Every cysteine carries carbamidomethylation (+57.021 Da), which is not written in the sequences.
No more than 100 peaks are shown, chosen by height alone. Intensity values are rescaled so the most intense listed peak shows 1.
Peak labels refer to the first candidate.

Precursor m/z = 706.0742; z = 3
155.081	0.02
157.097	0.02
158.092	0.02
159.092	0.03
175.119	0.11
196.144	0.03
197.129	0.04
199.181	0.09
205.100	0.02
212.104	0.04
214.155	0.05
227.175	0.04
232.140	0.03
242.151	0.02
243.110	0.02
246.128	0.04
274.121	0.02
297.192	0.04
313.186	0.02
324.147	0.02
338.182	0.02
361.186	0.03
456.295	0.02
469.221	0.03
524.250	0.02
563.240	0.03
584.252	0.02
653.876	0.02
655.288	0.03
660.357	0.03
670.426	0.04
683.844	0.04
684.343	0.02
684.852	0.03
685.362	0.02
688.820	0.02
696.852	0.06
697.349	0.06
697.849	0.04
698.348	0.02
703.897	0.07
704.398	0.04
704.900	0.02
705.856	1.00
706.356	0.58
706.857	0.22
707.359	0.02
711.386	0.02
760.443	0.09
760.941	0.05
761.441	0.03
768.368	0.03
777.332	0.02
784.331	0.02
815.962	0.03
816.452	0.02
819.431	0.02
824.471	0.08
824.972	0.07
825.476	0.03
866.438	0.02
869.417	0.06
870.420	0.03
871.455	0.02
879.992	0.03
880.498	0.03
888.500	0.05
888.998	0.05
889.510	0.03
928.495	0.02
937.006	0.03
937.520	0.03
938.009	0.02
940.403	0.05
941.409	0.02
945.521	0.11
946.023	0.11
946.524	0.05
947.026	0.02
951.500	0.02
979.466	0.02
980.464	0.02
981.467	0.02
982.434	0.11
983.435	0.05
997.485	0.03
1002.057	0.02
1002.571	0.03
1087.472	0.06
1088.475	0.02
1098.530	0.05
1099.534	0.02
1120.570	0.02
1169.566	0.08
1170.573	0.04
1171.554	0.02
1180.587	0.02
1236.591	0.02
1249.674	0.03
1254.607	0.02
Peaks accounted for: y1-NH3 158.092 | y1 175.119 | a2 199.181 | b2 227.175 | y4 456.295 | y6 670.426 | y12++ 703.897 | y12++ 13C 704.398 | y12++ 13C2 704.900 | y13++ 760.443 | y13++ 13C 760.941 | y13++ 13C2 761.441 | y14-NH3++ 815.962 | y14++ 824.471 | y14++ 13C 824.972 | y14++ 13C2 825.476 | y15-NH3++ 879.992 | y15-NH3++ 13C 880.498 | y15++ 888.500 | y15++ 13C 888.998 | y16-NH3++ 937.006 | y16++ 945.521 | y16++ 13C 946.023 | y16++ 13C2 946.524 | y16++ 13C3 947.026 | y17++ 1002.057
Assignment: ILNQQLTNHIRDTLPALR (confident)
Mods: none; Formula: C92H158N30O27; Theoretical neutral mass: 2115.1913 Da; Explained intensity: 25%; Bonds covered: 9 of 17; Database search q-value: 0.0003; Observed mass: 2115.201 Da; Order not fixed by the main ion series: T7-D12, T13-L14, P15-L17

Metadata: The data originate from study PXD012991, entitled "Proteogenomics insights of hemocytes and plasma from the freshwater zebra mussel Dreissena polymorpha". Sample species: Dreissena polymorpha. The protease used was trypsin. The instrument used was Q Exactive.